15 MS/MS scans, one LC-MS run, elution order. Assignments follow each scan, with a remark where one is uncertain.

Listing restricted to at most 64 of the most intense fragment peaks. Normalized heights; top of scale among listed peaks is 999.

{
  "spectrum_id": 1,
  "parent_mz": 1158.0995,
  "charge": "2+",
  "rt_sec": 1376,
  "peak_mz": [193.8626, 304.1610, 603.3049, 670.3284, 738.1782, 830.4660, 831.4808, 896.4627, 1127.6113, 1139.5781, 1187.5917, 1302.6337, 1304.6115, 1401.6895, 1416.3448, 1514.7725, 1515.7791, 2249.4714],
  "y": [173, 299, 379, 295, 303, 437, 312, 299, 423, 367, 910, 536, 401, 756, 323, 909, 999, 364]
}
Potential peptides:
  VDKENTIIVDGQGDKVAVEER selected as M+1, probability 90%
Calculated mass: 2313.1812 Da; Explained intensity: 65%; Backbone bonds with an ion: 7 of 20
Fragment assignments: 304.1610: y_2 | 603.3049: y_5 | 830.4660: y_7 | 1187.5917: y_11 | 1302.6337: y_12 | 1401.6895: y_13 | 1514.7725: y_14 | 896.4627: b_8-NH3 | 1515.7791: y_14 isotope

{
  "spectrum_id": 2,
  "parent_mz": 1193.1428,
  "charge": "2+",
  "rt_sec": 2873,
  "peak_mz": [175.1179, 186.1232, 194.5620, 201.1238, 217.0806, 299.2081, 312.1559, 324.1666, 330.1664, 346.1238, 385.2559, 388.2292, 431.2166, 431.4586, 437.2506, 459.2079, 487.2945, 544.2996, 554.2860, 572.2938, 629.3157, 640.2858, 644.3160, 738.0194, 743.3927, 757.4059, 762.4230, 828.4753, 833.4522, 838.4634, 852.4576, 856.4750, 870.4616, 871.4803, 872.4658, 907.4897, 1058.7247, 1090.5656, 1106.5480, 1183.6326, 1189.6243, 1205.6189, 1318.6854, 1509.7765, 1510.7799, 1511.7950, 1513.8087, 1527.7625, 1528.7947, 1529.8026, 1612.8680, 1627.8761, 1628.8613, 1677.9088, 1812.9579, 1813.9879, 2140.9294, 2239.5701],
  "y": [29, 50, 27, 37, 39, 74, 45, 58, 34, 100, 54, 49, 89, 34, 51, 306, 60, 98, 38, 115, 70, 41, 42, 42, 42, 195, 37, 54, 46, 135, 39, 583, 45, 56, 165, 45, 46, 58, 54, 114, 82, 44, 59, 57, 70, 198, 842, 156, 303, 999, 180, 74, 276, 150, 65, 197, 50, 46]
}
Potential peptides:
  ISEEIGKVP(+15.99)VQVQEAAGFVVNR, probability 70%
  something unlisted, probability 30%
Fragment assignments: 175.1179: y_1 | 388.2292: y_3 | 487.2945: y_4 | 762.4230: y_7 | 833.4522: y_8 | 1090.5656: y_10 | 1189.6243: y_11 | 1529.8026: y_14 | 1628.8613: y_15 | 1813.9879: y_17 | 907.4897: y_17++ | 201.1238: b_2 | 330.1664: b_3 | 459.2079: b_4 | 572.2938: b_5 | 629.3157: b_6 | 757.4059: b_7 | 856.4750: b_8 | 1511.7950: y_14-H2O | 870.4616: y_16-NH3++ | 312.1559: b_3-H2O | 554.2860: b_5-H2O | 838.4634: b_8-H2O | 544.2996: a_5 | 828.4753: a_8 | 186.1232: int(GK) | 217.0806: int(SE) | 299.2081: int(IGK) | 346.1238: int(SEE)

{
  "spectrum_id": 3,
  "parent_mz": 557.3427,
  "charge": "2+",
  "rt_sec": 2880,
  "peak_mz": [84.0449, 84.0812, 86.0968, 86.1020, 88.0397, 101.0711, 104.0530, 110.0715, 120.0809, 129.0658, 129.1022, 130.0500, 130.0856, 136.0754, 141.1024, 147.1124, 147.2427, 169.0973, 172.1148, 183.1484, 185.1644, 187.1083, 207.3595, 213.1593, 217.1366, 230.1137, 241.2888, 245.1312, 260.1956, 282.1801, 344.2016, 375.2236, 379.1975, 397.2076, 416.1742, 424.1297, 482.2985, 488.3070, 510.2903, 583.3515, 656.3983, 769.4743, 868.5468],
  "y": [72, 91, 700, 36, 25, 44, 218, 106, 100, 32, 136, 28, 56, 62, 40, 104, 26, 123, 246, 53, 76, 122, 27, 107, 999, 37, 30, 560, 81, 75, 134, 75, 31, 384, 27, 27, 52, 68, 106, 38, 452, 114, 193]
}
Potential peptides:
  MIVLPAIDIK selected as M+1, probability 99%
Calculated mass: 1111.6675 Da; Explained intensity: 80%; Backbone bonds with an ion: 7 of 9
Fragment assignments: 147.1124: y_1 | 260.1956: y_2 | 375.2236: y_3 | 488.3070: y_4 | 656.3983: y_6 | 769.4743: y_7 | 868.5468: y_8 | 245.1312: b_2 | 344.2016: b_3 | 129.1022: y_1-H2O | 130.0856: y_1-NH3 | 217.1366: a_2 | 141.1024: int(PA-CO) | 169.0973: int(PA) | 185.1644: int(IV-CO) | 213.1593: int(IV) | 282.1801: int(LPA) | 397.2076: int(PAID) | 510.2903: int(PAIDI) | 84.0812: immonium K-NH3 | 86.0968: immonium L/I | 88.0397: immonium D | 104.0530: immonium M

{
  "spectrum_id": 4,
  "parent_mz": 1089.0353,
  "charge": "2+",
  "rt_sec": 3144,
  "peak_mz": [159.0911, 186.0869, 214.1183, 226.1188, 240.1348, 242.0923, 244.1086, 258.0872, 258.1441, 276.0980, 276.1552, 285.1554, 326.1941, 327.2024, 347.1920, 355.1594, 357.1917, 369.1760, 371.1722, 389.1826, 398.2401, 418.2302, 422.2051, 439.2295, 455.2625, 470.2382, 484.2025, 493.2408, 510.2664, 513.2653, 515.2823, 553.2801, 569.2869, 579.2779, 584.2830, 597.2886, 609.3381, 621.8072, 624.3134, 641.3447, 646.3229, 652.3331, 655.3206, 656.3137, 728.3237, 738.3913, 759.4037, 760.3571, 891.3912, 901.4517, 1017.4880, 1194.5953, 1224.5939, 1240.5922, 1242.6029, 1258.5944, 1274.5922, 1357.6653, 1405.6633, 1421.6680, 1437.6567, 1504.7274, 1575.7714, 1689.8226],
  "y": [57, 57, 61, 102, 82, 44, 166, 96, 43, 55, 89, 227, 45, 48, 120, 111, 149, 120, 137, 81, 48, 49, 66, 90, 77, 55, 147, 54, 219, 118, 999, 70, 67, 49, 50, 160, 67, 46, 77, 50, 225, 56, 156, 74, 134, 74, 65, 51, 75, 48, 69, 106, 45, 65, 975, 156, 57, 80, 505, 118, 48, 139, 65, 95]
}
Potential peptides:
  W(+31.99)GLVNAVYPQEELMPAAEK, probability 85%
  something unlisted, probability 15%
Calculated mass: 2176.0511 Da; Explained intensity: 70%; Backbone bonds with an ion: 14 of 18
Fragment assignments: 276.1552: y_2 | 347.1920: y_3 | 418.2302: y_4 | 515.2823: y_5 | 646.3229: y_6 | 759.4037: y_7 | 1017.4880: y_9 | 1242.6029: y_11 | 621.8072: y_11++ | 1405.6633: y_12 | 1504.7274: y_13 | 1575.7714: y_14 | 1689.8226: y_15 | 276.0980: b_2 | 389.1826: b_3 | 258.1441: y_2-H2O | 1224.5939: y_11-H2O | 258.0872: b_2-H2O | 371.1722: b_3-H2O | 470.2382: b_4-H2O | 584.2830: b_5-H2O | 655.3206: b_6-H2O | 186.0869: int(NA) | 214.1183: int(VN) | 226.1188: int(PQ) | 240.1348: int(PAA) | 285.1554: int(VNA) | 327.2024: int(LVN) | 355.1594: int(PQE) | 369.1760: int(PAAE) | 398.2401: int(LVNA) | 484.2025: int(PQEE) | 597.2886: int(PQEEL) | 728.3237: int(PQEELM) | 159.0911: immonium W

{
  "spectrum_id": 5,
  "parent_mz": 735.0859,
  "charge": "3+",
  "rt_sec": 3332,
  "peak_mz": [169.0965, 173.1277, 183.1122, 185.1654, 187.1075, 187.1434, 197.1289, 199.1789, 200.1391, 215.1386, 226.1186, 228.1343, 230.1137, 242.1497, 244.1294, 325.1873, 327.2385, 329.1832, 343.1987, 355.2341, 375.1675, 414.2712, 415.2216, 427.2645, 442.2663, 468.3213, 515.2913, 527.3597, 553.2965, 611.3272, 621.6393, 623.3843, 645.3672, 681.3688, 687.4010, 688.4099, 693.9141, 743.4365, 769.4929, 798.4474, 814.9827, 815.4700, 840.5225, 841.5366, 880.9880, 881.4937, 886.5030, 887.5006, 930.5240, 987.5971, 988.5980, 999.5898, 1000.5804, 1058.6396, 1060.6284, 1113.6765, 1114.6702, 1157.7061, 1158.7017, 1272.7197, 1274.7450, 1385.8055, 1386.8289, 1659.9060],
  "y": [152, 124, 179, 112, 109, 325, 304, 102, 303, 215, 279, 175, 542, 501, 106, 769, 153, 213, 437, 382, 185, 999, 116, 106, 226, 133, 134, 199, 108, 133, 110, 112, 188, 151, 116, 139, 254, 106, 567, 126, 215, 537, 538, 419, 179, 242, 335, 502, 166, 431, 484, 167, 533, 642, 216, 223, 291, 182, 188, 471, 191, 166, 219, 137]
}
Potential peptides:
  ITQVMGSVIDVAFAGGKLPAVK selected as M+2, probability 99%
Calculated mass: 2200.2290 Da; Explained intensity: 48%; Backbone bonds with an ion: 13 of 21
Fragment assignments: 414.2712: y_4 | 527.3597: y_5 | 769.4929: y_8 | 840.5225: y_9 | 987.5971: y_10 | 1058.6396: y_11 | 1157.7061: y_12 | 1272.7197: y_13 | 1385.8055: y_14 | 814.9827: y_17++ | 215.1386: b_2 | 343.1987: b_3 | 442.2663: b_4 | 197.1289: b_2-H2O | 325.1873: b_3-H2O | 187.1434: a_2 | 226.1186: int(GSV-H2O) | 244.1294: int(GSV) | 329.1832: int(TQV) | 375.1675: int(VMGS) | 415.2216: int(SVID) | 988.5980: y_10 isotope | 1158.7017: y_12 isotope

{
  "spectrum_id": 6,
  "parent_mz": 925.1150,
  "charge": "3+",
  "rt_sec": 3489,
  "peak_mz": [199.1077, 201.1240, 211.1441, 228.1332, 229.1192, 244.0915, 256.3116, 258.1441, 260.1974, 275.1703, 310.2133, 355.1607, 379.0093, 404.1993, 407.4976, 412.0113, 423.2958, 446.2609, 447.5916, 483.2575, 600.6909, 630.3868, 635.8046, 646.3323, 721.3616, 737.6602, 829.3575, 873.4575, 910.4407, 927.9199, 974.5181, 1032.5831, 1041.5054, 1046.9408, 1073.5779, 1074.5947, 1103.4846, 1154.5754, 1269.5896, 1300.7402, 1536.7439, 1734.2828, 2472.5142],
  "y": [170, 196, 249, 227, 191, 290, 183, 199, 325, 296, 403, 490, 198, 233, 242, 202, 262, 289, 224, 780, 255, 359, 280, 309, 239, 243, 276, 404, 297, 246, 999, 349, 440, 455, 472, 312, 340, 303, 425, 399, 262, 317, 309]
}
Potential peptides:
  NKGQFAYTMIDVDSEVTDQAIADLK selected as M+1, probability 90%
Calculated mass: 2771.3324 Da; Explained intensity: 30%; Backbone bonds with an ion: 10 of 24
Fragment assignments: 260.1974: y_2 | 446.2609: y_4 | 630.3868: y_6 | 873.4575: y_8 | 974.5181: y_9 | 1073.5779: y_10 | 646.3323: b_6 | 910.4407: b_8 | 1154.5754: b_10 | 1269.5896: b_11

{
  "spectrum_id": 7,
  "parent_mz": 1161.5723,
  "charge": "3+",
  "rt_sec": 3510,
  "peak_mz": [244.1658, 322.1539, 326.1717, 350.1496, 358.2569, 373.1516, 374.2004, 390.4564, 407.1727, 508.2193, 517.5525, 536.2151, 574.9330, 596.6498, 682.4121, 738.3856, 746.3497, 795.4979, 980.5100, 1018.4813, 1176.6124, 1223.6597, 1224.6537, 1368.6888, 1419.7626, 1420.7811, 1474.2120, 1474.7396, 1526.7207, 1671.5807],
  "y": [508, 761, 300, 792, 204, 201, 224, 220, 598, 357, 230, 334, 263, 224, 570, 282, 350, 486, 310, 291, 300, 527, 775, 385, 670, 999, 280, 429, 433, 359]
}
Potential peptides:
  YWGEPIPIVYC(+57.02)EHC(+57.02)GTVPVPESDLPVELPK selected as M+2, probability 90%
Calculated mass: 3479.6782 Da; Explained intensity: 57%; Backbone bonds with an ion: 9 of 29
Fragment assignments: 244.1658: y_2 | 682.4121: y_6 | 795.4979: y_7 | 1223.6597: y_11 | 1419.7626: y_13 | 350.1496: b_2 | 407.1727: b_3 | 536.2151: b_4 | 746.3497: b_6 | 322.1539: a_2 | 508.2193: a_4 | 326.1717: int(VPE) | 373.1516: int(WGE) | 1224.6537: y_11 isotope

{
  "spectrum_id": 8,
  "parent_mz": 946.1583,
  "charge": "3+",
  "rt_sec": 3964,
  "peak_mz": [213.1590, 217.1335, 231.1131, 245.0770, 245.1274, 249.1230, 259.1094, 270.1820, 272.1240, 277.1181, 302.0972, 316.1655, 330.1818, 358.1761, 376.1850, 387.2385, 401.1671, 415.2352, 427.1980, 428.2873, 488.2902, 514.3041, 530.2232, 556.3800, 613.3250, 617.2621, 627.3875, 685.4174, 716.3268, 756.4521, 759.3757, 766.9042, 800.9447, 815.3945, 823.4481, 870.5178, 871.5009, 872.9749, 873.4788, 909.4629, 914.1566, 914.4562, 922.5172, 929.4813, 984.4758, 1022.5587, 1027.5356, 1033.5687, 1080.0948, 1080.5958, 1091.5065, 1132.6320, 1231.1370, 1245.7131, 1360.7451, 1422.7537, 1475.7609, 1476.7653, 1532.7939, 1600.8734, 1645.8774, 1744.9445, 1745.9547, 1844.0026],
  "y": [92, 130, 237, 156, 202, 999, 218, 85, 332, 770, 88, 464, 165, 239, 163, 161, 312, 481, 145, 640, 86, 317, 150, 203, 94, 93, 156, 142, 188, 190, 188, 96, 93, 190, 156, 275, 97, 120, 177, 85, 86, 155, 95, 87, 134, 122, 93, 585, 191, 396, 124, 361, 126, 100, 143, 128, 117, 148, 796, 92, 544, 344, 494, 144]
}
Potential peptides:
  EFVGDEPFAVVLGDDIVYNAEKPALK selected as M+1, probability 99%
Calculated mass: 2834.4378 Da; Explained intensity: 82%; Backbone bonds with an ion: 17 of 25
Fragment assignments: 428.2873: y_4 | 556.3800: y_5 | 685.4174: y_6 | 756.4521: y_7 | 870.5178: y_8 | 1033.5687: y_9 | 1132.6320: y_10 | 1245.7131: y_11 | 1360.7451: y_12 | 1475.7609: y_13 | 1532.7939: y_14 | 766.9042: y_14++ | 1645.8774: y_15 | 823.4481: y_15++ | 1744.9445: y_16 | 872.9749: y_16++ | 1844.0026: y_17 | 922.5172: y_17++ | 1080.0948: y_20++ | 277.1181: b_2 | 376.1850: b_3 | 1091.5065: b_10 | 270.1820: y_5-NH3++ | 1022.5587: y_19-H2O++ | 259.1094: b_2-H2O | 358.1761: b_3-H2O | 530.2232: b_5-H2O | 249.1230: a_2 | 213.1590: int(VL) | 217.1335: int(PF-CO) | 245.0770: int(DE) | 245.1274: int(PF) | 272.1240: int(VGD) | 302.0972: int(GDE) | 316.1655: int(PFA) | 401.1671: int(VGDE) | 415.2352: int(PFAV) | 514.3041: int(PFAVV) | 627.3875: int(PFAVVL) | 873.4788: y_16++ isotope | 1080.5958: y_20++ isotope | 1476.7653: y_13 isotope | 1745.9547: y_16 isotope

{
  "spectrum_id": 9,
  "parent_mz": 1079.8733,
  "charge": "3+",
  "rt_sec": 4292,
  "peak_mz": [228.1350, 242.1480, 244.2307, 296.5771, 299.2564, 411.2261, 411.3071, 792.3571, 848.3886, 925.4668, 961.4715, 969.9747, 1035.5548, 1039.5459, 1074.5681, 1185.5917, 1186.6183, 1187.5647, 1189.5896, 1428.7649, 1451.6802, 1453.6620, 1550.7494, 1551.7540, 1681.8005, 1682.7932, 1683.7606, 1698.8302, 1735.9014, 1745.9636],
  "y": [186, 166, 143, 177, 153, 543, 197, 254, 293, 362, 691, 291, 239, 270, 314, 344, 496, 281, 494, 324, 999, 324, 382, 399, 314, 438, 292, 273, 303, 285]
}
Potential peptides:
  FREVNSDLLDFDVMKELFLSDAQ(+0.98)IYTK, probability 65%
  FREVNSDLLDFDVMKELFLSDAQIYTK selected as M+1, probability 20%
The extra dalton could be deamidation or an isotope peak.
Fragment assignments (top candidate): 411.2261: y_3 | 1039.5459: y_9 | 1186.6183: y_10 | 848.3886: b_7 | 961.4715: b_8 | 1074.5681: b_9 | 1189.5896: b_10 | 1451.6802: b_12 | 1550.7494: b_13 | 1681.8005: b_14 | 969.9747: b_16++ | 1551.7540: b_13 isotope | 1682.7932: b_14 isotope

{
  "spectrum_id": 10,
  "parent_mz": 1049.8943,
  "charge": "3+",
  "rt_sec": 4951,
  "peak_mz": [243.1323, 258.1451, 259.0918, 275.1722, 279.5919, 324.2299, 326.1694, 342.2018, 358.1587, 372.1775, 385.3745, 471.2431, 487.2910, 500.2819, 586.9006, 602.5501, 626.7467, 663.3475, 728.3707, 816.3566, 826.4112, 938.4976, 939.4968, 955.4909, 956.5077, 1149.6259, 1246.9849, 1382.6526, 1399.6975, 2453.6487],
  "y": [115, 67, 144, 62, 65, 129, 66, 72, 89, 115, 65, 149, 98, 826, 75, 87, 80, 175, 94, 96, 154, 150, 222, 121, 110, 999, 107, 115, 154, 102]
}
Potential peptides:
  VIEELGNTVSLEDLEELIPLIYYPQQK selected as M+2, probability 90%
Calculated mass: 3144.6482 Da; Explained intensity: 78%; Backbone bonds with an ion: 9 of 26
Fragment assignments: 275.1722: y_2 | 500.2819: y_4 | 663.3475: y_5 | 826.4112: y_6 | 939.4968: y_7 | 1149.6259: y_9 | 342.2018: b_3 | 471.2431: b_4 | 1399.6975: b_13 | 258.1451: y_2-NH3 | 938.4976: b_9-NH3 | 1382.6526: b_13-NH3 | 243.1323: int(IE) | 259.0918: int(EE) | 324.2299: int(LIP) | 358.1587: int(LED) | 372.1775: int(IEE) | 487.2910: int(PLIY)

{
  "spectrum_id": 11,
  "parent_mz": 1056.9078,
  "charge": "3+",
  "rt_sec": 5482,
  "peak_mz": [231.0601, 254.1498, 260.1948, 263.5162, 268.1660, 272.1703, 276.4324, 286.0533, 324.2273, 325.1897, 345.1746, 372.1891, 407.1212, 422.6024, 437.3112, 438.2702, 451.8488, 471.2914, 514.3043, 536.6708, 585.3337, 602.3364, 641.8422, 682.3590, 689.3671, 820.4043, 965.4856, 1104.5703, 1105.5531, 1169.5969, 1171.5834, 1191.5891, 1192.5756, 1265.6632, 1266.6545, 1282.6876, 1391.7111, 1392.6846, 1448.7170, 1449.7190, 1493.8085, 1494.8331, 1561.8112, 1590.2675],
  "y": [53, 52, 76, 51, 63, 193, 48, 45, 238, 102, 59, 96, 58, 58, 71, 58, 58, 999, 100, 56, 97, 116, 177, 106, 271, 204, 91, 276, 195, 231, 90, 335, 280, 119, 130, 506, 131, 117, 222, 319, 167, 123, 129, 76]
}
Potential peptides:
  IGFPVANIENNLPLLIGSISGNIMSMPNLK selected as M+2, probability 90%
Calculated mass: 3165.6930 Da; Explained intensity: 69%; Backbone bonds with an ion: 14 of 29
Fragment assignments: 260.1948: y_2 | 471.2914: y_4 | 602.3364: y_5 | 689.3671: y_6 | 820.4043: y_7 | 1104.5703: y_10 | 1191.5891: y_11 | 1391.7111: y_13 | 1448.7170: y_14 | 1561.8112: y_15 | 514.3043: b_5 | 585.3337: b_6 | 1169.5969: b_11 | 1282.6876: b_12 | 682.3590: b_7-NH3 | 1265.6632: b_12-NH3 | 268.1660: int(PVA) | 324.2273: int(LPL) | 325.1897: int(NLP) | 372.1891: int(ISGN) | 437.3112: int(LPLL) | 438.2702: int(NLPL) | 1449.7190: y_14 isotope

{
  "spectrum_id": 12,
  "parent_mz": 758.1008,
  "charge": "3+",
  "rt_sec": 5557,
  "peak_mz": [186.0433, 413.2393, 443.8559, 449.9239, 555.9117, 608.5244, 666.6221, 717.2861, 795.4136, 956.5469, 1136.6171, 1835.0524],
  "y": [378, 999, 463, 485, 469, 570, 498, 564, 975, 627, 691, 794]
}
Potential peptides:
  DAILLIVSNPVDILTYVAWR selected as M+1, probability 60%
  something unlisted, probability 40%
Fragment assignments: 795.4136: y_6 | 1136.6171: y_9 | 413.2393: b_4

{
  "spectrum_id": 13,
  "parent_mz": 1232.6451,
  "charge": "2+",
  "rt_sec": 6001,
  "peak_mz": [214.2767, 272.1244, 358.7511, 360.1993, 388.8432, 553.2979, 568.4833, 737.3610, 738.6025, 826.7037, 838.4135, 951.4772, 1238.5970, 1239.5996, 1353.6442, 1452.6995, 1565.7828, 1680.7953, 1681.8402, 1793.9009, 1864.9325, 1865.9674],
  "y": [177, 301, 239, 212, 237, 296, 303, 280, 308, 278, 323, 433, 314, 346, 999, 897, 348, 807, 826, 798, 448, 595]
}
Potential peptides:
  IVGDTLALDIVDTWLTTAFEGGR selected as M+1, probability 90%
Calculated mass: 2462.2693 Da; Explained intensity: 64%; Backbone bonds with an ion: 10 of 22
Fragment assignments: 737.3610: y_7 | 838.4135: y_8 | 951.4772: y_9 | 1238.5970: y_11 | 1353.6442: y_12 | 1452.6995: y_13 | 1565.7828: y_14 | 1680.7953: y_15 | 1793.9009: y_16 | 1864.9325: y_17 | 272.1244: int(VGD) | 1239.5996: y_11 isotope

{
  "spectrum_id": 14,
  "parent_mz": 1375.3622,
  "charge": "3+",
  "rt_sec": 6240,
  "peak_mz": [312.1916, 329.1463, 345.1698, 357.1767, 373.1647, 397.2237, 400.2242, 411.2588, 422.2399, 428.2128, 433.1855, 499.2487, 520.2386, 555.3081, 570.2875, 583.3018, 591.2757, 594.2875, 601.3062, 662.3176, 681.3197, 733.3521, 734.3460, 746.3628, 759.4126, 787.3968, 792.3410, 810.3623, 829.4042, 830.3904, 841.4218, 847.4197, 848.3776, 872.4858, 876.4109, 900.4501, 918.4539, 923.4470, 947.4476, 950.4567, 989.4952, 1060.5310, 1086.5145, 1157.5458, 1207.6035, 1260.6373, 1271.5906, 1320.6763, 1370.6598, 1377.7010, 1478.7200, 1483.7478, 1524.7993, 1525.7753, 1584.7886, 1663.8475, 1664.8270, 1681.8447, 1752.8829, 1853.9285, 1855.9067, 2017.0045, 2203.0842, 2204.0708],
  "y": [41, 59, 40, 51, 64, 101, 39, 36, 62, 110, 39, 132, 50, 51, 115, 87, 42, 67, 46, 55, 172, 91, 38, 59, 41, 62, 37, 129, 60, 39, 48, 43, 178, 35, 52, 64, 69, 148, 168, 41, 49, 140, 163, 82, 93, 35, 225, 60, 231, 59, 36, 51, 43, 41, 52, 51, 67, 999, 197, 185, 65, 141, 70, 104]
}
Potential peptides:
  AAADVAAYDVIFLGFPIWWYTAPTIVNAYLESGDFAGK selected as M+1, probability 99%
Calculated mass: 4122.0455 Da; Explained intensity: 83%; Backbone bonds with an ion: 27 of 37
Fragment assignments: 422.2399: y_4 | 594.2875: y_6 | 681.3197: y_7 | 810.3623: y_8 | 923.4470: y_9 | 1086.5145: y_10 | 1157.5458: y_11 | 1271.5906: y_12 | 1370.6598: y_13 | 1483.7478: y_14 | 1584.7886: y_15 | 1681.8447: y_16 | 841.4218: y_16++ | 1752.8829: y_17 | 1853.9285: y_18 | 2017.0045: y_19 | 2203.0842: y_20 | 329.1463: b_4 | 428.2128: b_5 | 499.2487: b_6 | 570.2875: b_7 | 733.3521: b_8 | 848.3776: b_9 | 947.4476: b_10 | 1060.5310: b_11 | 1207.6035: b_12 | 1320.6763: b_13 | 1377.7010: b_14 | 520.2386: y_5-NH3 | 1663.8475: y_16-H2O | 1664.8270: y_16-NH3 | 918.4539: y_18-H2O++ | 312.1916: int(PTI) | 345.1698: int(WW-CO) | 357.1767: int(AADV) | 373.1647: int(WW) | 397.2237: int(PIW) | 411.2588: int(PTIV) | 583.3018: int(PIWW) | 746.3628: int(PIWWY) | 847.4197: int(PIWWYT) | 2204.0708: y_20 isotope

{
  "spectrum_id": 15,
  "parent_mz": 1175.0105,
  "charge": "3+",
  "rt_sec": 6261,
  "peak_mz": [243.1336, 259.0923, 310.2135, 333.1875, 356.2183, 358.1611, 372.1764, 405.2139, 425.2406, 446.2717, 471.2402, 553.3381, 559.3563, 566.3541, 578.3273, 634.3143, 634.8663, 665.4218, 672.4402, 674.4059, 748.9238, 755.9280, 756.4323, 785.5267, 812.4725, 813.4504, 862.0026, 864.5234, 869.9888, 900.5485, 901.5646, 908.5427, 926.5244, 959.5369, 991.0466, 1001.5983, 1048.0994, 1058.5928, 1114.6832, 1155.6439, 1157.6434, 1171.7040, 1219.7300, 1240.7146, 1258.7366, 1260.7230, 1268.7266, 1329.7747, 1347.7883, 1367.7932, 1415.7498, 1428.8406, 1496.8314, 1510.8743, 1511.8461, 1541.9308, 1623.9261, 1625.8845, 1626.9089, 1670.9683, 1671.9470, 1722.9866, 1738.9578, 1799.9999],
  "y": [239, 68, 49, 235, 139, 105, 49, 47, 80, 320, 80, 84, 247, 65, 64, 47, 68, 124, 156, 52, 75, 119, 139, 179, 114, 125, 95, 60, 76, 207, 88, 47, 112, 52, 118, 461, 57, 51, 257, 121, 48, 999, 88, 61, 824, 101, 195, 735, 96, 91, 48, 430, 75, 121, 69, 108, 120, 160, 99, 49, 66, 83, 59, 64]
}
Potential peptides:
  EILPIVDKPTIQYIVEEIVASGITDILIITGR selected as M+1, probability 98%
Calculated mass: 3521.0008 Da; Explained intensity: 77%; Backbone bonds with an ion: 24 of 31
Fragment assignments: 333.1875: y_3 | 446.2717: y_4 | 559.3563: y_5 | 672.4402: y_6 | 785.5267: y_7 | 900.5485: y_8 | 1001.5983: y_9 | 1114.6832: y_10 | 1171.7040: y_11 | 1258.7366: y_12 | 1329.7747: y_13 | 1428.8406: y_14 | 1541.9308: y_15 | 1670.9683: y_16 | 1799.9999: y_17 | 243.1336: b_2 | 356.2183: b_3 | 566.3541: b_5 | 665.4218: b_6 | 908.5427: b_8 | 1219.7300: b_11 | 1347.7883: b_12 | 755.9280: b_13++ | 1623.9261: b_14 | 812.4725: b_14++ | 862.0026: b_15++ | 926.5244: b_16++ | 991.0466: b_17++ | 1240.7146: y_12-H2O | 259.0923: int(EE) | 310.2135: int(PIV) | 358.1611: int(VEE) | 372.1764: int(EEI) | 405.2139: int(IQY) | 425.2406: int(PIVD) | 553.3381: int(PIVDK) | 756.4323: b_13++ isotope

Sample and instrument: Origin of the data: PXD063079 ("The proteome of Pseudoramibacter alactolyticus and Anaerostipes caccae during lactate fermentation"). Species listed for the study: Anaerostipes caccae and Pseudoramibacter alactolyticus. Sample conditions: material: cells; time: mid-exponential phase. Digested with trypsin. Acquisition details: instrument Q Exactive, fragmentation HCD.